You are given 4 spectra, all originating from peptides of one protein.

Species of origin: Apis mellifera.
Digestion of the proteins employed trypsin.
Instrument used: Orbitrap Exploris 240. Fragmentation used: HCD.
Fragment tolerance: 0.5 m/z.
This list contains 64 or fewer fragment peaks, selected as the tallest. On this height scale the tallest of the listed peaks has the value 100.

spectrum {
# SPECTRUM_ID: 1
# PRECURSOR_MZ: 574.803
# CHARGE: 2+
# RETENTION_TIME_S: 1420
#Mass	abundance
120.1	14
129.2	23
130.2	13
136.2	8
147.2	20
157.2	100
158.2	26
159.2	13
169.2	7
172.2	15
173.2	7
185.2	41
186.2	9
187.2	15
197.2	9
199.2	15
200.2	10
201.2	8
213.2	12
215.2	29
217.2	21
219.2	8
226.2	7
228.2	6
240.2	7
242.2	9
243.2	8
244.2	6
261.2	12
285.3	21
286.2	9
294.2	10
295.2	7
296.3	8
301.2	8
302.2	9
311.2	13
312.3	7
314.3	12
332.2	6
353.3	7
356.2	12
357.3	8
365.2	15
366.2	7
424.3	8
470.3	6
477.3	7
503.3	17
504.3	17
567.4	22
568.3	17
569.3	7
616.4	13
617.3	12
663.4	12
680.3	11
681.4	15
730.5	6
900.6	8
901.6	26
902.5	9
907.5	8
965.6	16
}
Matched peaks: 157.2 (a2), 185.2 (b2), 129.2 (y1-H2O), 567.4 (y5), 147.2 (y1), 365.2 (y3), 356.2 (b4), 663.4 (y6-NH3), 680.3 (y6), 294.2 (y2), 242.2 (b3), 907.5 (y8)
Call: AIGNLISDAM[+15.9949]K (99%)

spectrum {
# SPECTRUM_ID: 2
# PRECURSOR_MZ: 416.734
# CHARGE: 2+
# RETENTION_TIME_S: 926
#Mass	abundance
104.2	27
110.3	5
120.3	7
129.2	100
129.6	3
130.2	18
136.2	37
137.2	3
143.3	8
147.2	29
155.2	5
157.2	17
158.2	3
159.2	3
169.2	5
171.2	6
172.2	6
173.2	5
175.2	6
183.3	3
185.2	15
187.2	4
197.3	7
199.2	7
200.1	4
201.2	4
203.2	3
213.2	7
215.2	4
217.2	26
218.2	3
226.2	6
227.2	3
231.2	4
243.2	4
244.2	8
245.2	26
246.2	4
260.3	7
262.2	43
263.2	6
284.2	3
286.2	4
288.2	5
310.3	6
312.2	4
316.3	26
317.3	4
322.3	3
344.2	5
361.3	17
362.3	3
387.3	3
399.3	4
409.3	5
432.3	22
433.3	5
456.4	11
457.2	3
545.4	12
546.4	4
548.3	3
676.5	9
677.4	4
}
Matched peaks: 129.2 (a2), 262.2 (y2), 147.2 (y1), 104.2 (immonium M), 245.2 (y2-NH3), 432.3 (y4), 361.3 (y3), 157.2 (b2), 545.4 (y5), 676.5 (y6), 244.2 (y2-H2O), 260.3 (a3), 288.2 (b3), 433.3 (y4 isotope), 344.2 (y3-NH3), 546.4 (y5 isotope), 677.4 (y6 isotope), 362.3 (y3 isotope)
Call: GVMLAVDK (99%)

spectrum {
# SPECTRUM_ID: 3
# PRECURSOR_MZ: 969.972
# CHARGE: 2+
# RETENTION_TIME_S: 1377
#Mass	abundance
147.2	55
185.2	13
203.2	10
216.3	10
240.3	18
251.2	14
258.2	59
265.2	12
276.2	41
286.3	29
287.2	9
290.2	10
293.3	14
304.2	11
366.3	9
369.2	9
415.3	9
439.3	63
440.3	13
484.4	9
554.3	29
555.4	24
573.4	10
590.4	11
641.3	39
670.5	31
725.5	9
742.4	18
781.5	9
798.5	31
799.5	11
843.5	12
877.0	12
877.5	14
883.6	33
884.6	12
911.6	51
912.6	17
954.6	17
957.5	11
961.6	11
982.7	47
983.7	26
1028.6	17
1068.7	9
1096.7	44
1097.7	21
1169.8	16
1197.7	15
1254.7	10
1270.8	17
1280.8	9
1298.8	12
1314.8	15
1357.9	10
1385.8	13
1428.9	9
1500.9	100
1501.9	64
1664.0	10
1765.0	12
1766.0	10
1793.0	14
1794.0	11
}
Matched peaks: 1500.9 (b14), 1501.9 (b14 isotope), 439.3 (y3), 258.2 (a3), 147.2 (y1), 911.6 (b8), 982.7 (b9), 1096.7 (b10), 276.2 (y2), 641.3 (y5), 883.6 (a8), 670.5 (b6), 798.5 (b7), 286.3 (b3), 554.3 (y4), 983.7 (b9 isotope), 555.4 (b5), 1097.7 (b10 isotope), 742.4 (y6), 912.6 (b8 isotope), 1270.8 (a12), 954.6 (a9), 1028.6 (y9), 1169.8 (a11), 1197.7 (b11), 1793.0 (b16), 440.3 (y3 isotope), 1385.8 (b13), 1298.8 (b12), 877.0 (y15++), 843.5 (y7), 799.5 (b7 isotope), 1794.0 (b16 isotope), 957.5 (y8), 1664.0 (b15), 725.5 (y6-NH3), 1068.7 (a10), 781.5 (b7-NH3), 1280.8 (b12-H2O)
Call: ADVIRDQIANTTSDYEK (99%)

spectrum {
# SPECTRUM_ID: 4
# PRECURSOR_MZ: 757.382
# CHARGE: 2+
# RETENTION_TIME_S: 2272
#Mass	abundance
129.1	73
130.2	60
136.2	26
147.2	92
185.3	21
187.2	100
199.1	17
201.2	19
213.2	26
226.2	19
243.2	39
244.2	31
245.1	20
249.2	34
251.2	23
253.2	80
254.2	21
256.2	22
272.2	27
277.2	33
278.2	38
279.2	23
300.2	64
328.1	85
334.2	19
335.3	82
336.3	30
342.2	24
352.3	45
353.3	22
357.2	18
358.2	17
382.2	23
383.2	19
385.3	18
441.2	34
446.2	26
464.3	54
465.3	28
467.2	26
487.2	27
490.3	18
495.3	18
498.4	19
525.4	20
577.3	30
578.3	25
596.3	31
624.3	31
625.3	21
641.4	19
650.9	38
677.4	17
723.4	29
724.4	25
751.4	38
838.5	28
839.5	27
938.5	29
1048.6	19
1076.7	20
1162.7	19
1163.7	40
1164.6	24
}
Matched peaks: 187.2 (a2), 147.2 (y1), 335.3 (y3), 129.1 (y1-H2O), 464.3 (y4), 352.3 (b3), 278.2 (y2), 596.3 (b5), 577.3 (y5), 838.5 (b7), 446.2 (y4-H2O), 467.2 (b4), 334.2 (b3-H2O), 1162.7 (y10)
Call: TLHDELEVIEGMK (99%)

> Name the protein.
Heat shock protein 60A (409384, A0A7M7R753).

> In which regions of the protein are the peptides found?
GVMLAVDK (138-145), AIGNLISDAMK (176-186), TLHDELEVIEGMK (201-213), ADVIRDQIANTTSDYEK (366-382).

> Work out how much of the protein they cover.
Covered: 49 of 570 residues = 9%.